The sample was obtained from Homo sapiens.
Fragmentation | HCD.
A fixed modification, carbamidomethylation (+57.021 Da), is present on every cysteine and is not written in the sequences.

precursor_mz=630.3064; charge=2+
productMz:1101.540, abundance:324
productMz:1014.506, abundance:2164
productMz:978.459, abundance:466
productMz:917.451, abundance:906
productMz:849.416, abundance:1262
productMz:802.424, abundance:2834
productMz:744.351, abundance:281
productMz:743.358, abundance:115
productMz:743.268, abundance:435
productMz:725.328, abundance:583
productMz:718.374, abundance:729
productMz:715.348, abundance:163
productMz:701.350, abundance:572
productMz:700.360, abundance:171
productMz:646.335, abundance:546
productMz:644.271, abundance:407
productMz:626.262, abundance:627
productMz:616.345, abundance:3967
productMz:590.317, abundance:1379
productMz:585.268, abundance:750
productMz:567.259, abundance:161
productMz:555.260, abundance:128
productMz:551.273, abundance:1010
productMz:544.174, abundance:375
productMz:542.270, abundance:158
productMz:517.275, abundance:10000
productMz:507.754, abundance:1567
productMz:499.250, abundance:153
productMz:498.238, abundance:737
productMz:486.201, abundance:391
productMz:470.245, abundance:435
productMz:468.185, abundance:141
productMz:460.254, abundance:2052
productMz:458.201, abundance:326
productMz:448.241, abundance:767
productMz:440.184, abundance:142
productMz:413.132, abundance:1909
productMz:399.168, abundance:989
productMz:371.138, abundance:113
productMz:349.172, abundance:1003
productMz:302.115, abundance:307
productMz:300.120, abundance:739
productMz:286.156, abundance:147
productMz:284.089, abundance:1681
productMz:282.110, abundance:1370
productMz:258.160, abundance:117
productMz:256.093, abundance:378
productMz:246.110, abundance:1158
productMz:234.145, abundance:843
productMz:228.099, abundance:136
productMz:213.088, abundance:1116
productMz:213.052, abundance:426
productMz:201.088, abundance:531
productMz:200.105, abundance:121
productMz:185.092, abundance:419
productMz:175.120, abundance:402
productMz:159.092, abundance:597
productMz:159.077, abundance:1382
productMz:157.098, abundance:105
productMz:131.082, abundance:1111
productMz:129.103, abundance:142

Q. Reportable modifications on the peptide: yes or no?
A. No, none.

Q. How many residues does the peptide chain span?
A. 12 residues in total.

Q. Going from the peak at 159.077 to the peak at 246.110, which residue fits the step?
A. The separation is 87.033, consistent with serine (S) at residue mass 87.032.

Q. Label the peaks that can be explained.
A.
y1 +R 175.120
y4 +PST 460.254
y5 +G 517.275
y6 +V 616.345
y7 +W 802.424
y8 +D 917.451
y9 +P 1014.506
y9++ 507.754
y10 +S 1101.540
y10++ 551.273
b2 +SA 159.077
b3 +S 246.110
b6 +PDW 644.271
y2-H2O 258.160
y10-H2O++ 542.270
b3-H2O 228.099
b5-H2O 440.184
b6-H2O 626.262
b7-H2O 725.328
a2 131.082
int. VG-CO 129.103
int. VG 157.098
int. SP 185.092
int. PD 213.088
int. SPD-H2O 282.110
int. WV 286.156
int. SPD 300.120
int. DW 302.115
int. PDW 399.168
int. SPDW 486.201
int. PDWV 498.238
int. PDWVG 555.260
W immonium 159.092

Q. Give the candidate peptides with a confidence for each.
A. SASPDWVGPSTR
Estimated confidence: 99%

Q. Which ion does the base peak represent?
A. Ion: y5. m/z: 517.275. Corresponds to the last 5 residues (GPSTR), charge 1+.